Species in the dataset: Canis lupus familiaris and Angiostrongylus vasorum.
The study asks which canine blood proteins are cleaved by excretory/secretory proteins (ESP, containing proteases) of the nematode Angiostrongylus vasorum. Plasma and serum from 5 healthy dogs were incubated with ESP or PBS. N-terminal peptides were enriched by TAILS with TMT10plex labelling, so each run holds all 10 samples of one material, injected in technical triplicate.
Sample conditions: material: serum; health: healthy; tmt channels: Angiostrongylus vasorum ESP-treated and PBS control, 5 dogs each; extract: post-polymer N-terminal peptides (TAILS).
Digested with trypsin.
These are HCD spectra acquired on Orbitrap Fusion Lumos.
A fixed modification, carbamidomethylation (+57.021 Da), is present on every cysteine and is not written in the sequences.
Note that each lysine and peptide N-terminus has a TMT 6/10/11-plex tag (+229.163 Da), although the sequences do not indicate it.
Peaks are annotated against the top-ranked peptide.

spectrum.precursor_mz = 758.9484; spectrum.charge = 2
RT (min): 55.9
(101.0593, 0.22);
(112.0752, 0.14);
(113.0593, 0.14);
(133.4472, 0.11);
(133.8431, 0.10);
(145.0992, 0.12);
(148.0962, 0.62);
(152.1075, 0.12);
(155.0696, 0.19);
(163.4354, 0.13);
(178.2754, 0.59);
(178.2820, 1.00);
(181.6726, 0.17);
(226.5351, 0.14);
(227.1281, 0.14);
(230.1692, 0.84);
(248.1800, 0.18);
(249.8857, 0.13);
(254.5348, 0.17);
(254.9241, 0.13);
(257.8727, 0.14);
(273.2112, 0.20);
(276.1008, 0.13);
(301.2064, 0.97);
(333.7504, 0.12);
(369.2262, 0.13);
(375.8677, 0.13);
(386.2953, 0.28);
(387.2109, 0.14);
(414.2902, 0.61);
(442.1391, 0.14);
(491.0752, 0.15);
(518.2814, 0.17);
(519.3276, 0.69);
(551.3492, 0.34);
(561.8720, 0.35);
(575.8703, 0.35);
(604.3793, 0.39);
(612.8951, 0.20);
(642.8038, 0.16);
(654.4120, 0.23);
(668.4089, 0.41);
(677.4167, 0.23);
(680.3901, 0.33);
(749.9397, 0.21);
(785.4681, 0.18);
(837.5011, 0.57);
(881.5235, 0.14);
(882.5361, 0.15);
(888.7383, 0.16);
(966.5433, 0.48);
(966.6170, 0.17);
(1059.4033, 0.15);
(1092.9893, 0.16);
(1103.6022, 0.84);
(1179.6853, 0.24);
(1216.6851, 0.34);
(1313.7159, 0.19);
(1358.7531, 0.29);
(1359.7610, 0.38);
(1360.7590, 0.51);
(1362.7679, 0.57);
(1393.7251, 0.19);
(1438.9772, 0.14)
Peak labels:
y5 837.5011
y6 +E 966.5433
y7 +H 1103.6022
y8 +I 1216.6851
b1 +A 301.2064
b2 +I 414.2902
b3 +H 551.3492
b4 +E 680.3901
b5^2+ +K 519.3276
b6^2+ +L 575.8703
b7^2+ +G 604.3793
b8^2+ +Q 668.4089
a1 273.2112
a2 386.2953
parent-H2O^2+ 749.9397
intact tag 230.1692
Proposed peptides:
1. AIHEKLGQY (prob. 0.99)
Modified residues: only the fixed ones
Elemental formula: C64[13C]8H115N15[15N]2O18
Monoisotopic mass: 1515.8815 Da
Intensity explained: 43%
Bonds covered: 8 of 8
Cleavage: one end was not made by the enzyme
Residues whose order the peaks leave open: none